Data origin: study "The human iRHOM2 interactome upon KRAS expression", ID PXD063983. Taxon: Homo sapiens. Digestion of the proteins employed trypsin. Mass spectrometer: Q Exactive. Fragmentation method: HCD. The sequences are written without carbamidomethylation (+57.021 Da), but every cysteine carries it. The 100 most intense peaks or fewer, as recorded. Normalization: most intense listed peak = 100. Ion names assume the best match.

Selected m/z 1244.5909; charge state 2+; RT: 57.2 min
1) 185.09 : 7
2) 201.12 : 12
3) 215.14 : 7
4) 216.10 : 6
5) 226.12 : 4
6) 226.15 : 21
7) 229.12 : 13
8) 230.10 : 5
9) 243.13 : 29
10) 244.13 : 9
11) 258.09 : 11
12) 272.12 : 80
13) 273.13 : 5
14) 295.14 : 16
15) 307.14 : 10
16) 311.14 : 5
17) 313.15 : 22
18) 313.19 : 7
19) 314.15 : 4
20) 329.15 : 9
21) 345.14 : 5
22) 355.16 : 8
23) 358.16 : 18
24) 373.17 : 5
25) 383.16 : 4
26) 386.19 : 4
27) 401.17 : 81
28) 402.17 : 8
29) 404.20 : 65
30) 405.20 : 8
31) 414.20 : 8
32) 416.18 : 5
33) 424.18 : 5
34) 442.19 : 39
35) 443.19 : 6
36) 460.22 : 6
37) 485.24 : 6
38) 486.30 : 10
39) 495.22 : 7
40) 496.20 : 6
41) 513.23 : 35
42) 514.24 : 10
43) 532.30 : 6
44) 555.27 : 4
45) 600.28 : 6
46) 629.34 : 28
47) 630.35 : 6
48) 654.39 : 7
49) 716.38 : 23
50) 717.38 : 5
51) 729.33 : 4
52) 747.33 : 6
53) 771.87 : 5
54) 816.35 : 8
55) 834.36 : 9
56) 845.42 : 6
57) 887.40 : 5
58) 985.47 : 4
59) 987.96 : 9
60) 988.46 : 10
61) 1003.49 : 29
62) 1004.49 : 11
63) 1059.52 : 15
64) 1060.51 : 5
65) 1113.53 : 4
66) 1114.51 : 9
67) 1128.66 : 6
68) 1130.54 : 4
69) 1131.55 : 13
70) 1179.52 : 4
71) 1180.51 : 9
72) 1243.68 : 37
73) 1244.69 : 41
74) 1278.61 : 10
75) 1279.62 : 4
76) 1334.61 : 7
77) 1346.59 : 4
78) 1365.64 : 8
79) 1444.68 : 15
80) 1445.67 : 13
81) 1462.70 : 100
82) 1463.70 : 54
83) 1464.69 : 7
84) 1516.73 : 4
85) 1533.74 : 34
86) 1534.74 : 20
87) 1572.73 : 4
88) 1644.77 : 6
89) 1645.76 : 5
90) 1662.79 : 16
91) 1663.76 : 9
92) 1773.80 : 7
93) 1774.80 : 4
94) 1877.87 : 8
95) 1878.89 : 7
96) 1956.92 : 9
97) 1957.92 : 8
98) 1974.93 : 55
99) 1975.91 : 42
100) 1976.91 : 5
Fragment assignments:
m/z 307.14: y_2 +CK
m/z 404.20: y_3 +P
m/z 532.30: y_4 +K
m/z 629.34: y_5 +P
m/z 716.38: y_6 +S
m/z 845.42: y_7 +E
m/z 1003.49: y_9 +GT
m/z 1131.55: y_10 +Q
m/z 1278.61: y_11 +F
m/z 1365.64: y_12 +S
m/z 1462.70: y_13 +P
m/z 1533.74: y_14 +A
m/z 1662.79: y_15 +E
m/z 1877.87: y_17 +SQ
m/z 1974.93: y_18 +P
m/z 987.96: y_18^2
m/z 272.12: b_2 +(+43.01)-DL
m/z 401.17: b_3 +E
m/z 514.24: b_4 +L
m/z 386.19: y_3-H2O
m/z 985.47: y_9-H2O
m/z 1113.53: y_10-H2O
m/z 1114.51: y_10-NH3
m/z 1444.68: y_13-H2O
m/z 1644.77: y_15-H2O
m/z 1773.80: y_16-NH3
m/z 887.40: y_16-NH3^2
m/z 383.16: b_3-H2O
m/z 244.13: a_2
m/z 373.17: a_3
m/z 185.09: PS internal
m/z 215.14: LE-CO internal
m/z 216.10: SQ internal
m/z 226.15: PK internal
m/z 243.13: LE internal
m/z 295.14: PSQ-H2O internal
m/z 311.14: QEA-H2O internal
m/z 313.15: PSQ internal
m/z 313.19: SPK internal
m/z 329.15: QEA internal
m/z 345.14: SQE internal
m/z 416.18: SQEA internal
m/z 442.19: PSQE internal
m/z 460.22: PSFQ internal
m/z 513.23: PSQEA internal
m/z 273.13: b_2+i
m/z 314.15: PSQ internal+i
m/z 402.17: b_3+i
m/z 405.20: y_3+i
m/z 443.19: PSQE internal+i
m/z 630.35: y_5+i
m/z 717.38: y_6+i
m/z 988.46: y_18^2+i
m/z 1004.49: y_9+i
m/z 1279.62: y_11+i
m/z 1463.70: y_13+i
m/z 1534.74: y_14+i
m/z 1645.76: y_15-H2O+i
m/z 1774.80: y_16-NH3+i
Best hit: (+43.01)-DLELPSQEAPSFQGTESPKPCK
Assignment confidence: 80%
Close rivals: n/a
Neutral mass: 2487.167 Da